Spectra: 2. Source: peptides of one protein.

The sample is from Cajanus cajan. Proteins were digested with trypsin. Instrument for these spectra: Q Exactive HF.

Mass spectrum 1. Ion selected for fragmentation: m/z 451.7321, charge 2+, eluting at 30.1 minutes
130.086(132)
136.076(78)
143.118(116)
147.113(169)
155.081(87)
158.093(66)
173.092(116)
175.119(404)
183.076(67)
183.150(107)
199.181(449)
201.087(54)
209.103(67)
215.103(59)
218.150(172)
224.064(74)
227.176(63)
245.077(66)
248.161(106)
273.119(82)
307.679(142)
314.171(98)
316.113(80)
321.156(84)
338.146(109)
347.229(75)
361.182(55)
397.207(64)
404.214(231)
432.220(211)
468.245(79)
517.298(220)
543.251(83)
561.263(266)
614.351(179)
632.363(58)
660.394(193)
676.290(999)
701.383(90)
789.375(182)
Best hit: LIDEAADR
Chance of being right: 99%
Matched peaks: y1-NH3 at 158.093; internal-EA-CO at 173.092; y1 at 175.119; internal-EA-H2O at 183.076; a2 at 199.181; internal-EA at 201.087; b2 at 227.176; internal-DE at 245.077; y2-NH3 at 273.119; internal-DEA at 316.113; y3 at 361.182; y4 at 432.220; y5-H2O at 543.251; y5 at 561.263; y6 at 676.290; y7 at 789.375

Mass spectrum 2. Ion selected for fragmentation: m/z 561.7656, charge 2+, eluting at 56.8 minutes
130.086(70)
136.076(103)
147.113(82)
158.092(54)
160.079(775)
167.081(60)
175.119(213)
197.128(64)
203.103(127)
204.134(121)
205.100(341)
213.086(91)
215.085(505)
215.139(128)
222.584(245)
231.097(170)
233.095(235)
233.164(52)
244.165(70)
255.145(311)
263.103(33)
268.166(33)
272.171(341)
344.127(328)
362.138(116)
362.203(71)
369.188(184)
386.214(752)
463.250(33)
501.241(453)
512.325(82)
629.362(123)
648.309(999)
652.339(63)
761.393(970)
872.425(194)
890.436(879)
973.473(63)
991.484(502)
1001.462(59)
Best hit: MTELFDNPR
Chance of being right: 99%
Matched peaks: y1-NH3 at 158.092; y1 at 175.119; internal-TE-CO at 203.103; a2 at 205.100; internal-TE-H2O at 213.086; b2-H2O at 215.085; internal-TE at 231.097; b2 at 233.095; y2-NH3 at 255.145; internal-FD at 263.103; y2 at 272.171; b3-H2O at 344.127; b3 at 362.138; y3-NH3 at 369.188; y3 at 386.214; y4 at 501.241; y5 at 648.309; y6 at 761.393; y7-H2O at 872.425; y7 at 890.436; y8-H2O at 973.473; y8 at 991.484

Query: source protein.
Prolyl endopeptidase (KK1_011994, A0A151TFA2).

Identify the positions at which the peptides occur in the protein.
MTELFDNPR (74-82), LIDEAADR (710-717).

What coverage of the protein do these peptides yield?
Residues covered: 17; residues in the protein: 731; coverage: 2%.